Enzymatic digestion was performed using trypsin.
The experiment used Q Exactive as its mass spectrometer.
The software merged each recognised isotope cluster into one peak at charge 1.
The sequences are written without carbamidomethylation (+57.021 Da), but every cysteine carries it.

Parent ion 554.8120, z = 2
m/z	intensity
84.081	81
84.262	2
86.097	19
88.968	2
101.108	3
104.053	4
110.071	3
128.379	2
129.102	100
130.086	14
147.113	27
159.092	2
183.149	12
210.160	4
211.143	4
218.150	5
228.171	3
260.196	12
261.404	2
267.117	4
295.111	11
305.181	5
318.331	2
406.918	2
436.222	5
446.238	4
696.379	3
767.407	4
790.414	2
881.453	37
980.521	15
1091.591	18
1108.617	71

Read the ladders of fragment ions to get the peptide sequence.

In neutral form, the 2+ precursor at m/z 554.8120 has a mass of 1107.609 Da.

y series, read from the C-terminus, beginning at water plus a proton (19.018):
y1 147.113: +128.095 = K
y2 218.150: +71.037 = A
y3 305.181: +87.031 = S
y4 436.222: +131.041 = M
y6 696.379: +260.157 = tentatively F + L/I, order unknown
y7 767.407: +71.028 = A
y8 881.453: +114.046 = N
y9 980.521: +99.068 = V
Step from the last y ion to MH+: 128.10 = K

These steps get as far as KVNA[260.157 Da]MSAK, leaving the gaps open.

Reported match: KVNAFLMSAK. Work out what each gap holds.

- FL: calculated 260.152, observed 260.157
Its calculated mass is 1107.611 Da, and the precursor gives 1107.609.

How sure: 0.99
Annotated peaks: 84.081 K-17 immonium, 86.097 L/I immonium, 101.108 a1, 104.053 M immonium, 129.102 y1-18, 130.086 y1-17, 147.113 y1, 210.160 b2-18, 211.143 b2-17, 218.150 y2, 228.171 b2, 305.181 y3, 436.222 y4, 446.238 b8(2+), 696.379 y6, 767.407 y7, 881.453 y8, 980.521 y9, 1108.617 parent